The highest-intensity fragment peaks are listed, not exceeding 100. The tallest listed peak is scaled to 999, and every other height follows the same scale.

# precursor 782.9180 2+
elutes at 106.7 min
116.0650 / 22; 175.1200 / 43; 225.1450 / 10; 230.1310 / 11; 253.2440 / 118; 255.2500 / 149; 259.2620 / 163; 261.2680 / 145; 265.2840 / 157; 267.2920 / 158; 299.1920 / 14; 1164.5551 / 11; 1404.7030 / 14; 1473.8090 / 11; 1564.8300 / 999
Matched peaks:
prec 1564.8300
y1 175.1200
b7 1164.5551
Candidate: (+304.21)-LC(+57.02)AEEQELLR (60%)

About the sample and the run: Sampled organism(s): Cricetulus griseus. Cleavage enzyme: trypsin. The measurements were made on timsTOF Pro.